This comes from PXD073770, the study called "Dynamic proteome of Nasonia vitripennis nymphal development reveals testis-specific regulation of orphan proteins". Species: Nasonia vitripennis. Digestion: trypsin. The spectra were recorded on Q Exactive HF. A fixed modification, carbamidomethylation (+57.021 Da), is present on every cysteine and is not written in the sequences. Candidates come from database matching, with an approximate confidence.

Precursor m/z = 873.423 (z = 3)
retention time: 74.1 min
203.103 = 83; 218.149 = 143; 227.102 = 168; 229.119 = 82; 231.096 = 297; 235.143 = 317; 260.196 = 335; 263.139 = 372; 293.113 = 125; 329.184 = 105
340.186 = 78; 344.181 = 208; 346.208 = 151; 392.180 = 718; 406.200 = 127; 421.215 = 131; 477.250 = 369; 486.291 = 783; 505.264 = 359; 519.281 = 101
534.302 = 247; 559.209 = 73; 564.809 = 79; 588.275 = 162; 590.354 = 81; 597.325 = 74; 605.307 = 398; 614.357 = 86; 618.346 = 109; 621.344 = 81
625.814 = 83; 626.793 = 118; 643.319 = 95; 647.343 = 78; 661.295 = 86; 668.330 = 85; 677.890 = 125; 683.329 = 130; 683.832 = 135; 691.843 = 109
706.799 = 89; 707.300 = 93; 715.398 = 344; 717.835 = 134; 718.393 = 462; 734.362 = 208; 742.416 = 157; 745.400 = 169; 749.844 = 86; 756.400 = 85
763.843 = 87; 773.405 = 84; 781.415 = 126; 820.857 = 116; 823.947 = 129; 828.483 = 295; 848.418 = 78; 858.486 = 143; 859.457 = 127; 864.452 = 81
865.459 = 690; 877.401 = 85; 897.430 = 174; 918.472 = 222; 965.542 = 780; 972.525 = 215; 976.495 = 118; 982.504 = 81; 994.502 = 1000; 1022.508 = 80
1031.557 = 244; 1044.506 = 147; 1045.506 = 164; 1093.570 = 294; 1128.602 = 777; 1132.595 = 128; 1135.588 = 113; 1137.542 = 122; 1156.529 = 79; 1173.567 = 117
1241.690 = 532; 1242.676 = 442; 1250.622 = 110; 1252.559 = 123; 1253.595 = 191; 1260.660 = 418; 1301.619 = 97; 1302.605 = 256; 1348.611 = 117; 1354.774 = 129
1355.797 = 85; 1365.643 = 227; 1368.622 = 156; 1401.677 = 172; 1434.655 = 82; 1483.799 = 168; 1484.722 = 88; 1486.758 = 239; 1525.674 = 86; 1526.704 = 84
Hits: {"IPSVHPNINYDDCVEFLQMQAK": 0.90}
Modifications: only the fixed ones
Formula: C115H176N30O36S2
Explained intensity: 30%
Bond coverage: 15 of 21
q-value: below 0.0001
Protein: N-acyl-aliphatic-L-amino acid amidohydrolase (A0A7M7R4K2)
Protein's organism: Nasonia vitripennis
Measured neutral mass: 2617.247 Da
Stretches of unproven order: I1-H5, P6-N7, A21-K22
Marked peaks:
218.149	y2
329.184	y3-NH3
346.208	y3
477.250	y4
534.302	b5
588.275	y5-NH3
605.307	y5
625.814	b11++
683.329	b12++
683.832	b12++ 13C
718.393	y6
745.400	b7
858.486	b8
865.459	y7
877.401	b15++
972.525	b9
976.495	y8-H2O
994.502	y8
1093.570	y9
1135.588	b10
1250.622	b11
1253.595	y10
1348.611	b12-NH3
1365.643	b12
1368.622	y11
1525.674	b13
Probable co-eluting peptide: VYEILYHLTQPEIK (2+, m/z 873.48): y2 260.196, b2 263.139, b3 392.180, y4 486.291, b4 505.264, b5 618.346, y6 715.398, b6 781.415, y7 828.483, b7 918.472, y8 965.542, b8 1031.557, y9 1128.602, y10 1241.690, b10 1260.660, y11 1354.774, b12 1486.758